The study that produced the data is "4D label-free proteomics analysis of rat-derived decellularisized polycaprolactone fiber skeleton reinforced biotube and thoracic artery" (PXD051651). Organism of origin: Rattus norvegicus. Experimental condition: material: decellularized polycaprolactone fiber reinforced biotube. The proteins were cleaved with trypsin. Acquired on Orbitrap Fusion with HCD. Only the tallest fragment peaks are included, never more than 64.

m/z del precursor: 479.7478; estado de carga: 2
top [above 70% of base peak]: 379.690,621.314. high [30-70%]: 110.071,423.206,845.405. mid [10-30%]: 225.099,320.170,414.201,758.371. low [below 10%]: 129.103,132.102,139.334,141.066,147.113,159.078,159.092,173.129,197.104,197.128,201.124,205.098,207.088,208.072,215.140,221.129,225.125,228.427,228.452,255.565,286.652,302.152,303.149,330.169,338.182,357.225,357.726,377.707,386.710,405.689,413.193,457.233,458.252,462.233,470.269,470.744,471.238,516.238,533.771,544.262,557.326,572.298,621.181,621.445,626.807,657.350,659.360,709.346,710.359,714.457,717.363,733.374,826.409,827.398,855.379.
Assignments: y1 = 205.098 | y2 = 302.152 | y3 = 458.252 | y4 = 621.314 | y5 = 758.371 | y5++ = 379.690 | y6 = 845.405 | y6++ = 423.206 | b2 = 201.124 | b3 = 338.182 | b5 = 657.350 | b6++ = 377.707 | y6-H2O = 827.398 | y6-H2O++ = 414.201 | b3-H2O = 320.170 | a2 = 173.129 | prec-H2O++ = 470.744 | prec-NH3++ = 471.238 | int(SH-CO) = 197.104 | int(SH-H2O) = 207.088 | int(SH) = 225.099 | int(HYR) = 457.233 | int(SHYR) = 544.262 | immonium H = 110.071 | immonium W = 159.092
Proposed peptide: ISHYRPW
Probability correct: 0.99
Competing matches: none close
Mass error: -1.1 ppm | Explained intensity: 80% | Backbone bonds with an ion: 6 of 6 | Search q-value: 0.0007 | From protein: Chymase (Cma1, P50339) | Protein's organism: Rattus norvegicus | Neutral mass: 957.481 Da | Cleavage: one end was not made by the enzyme | Order taken from the database: none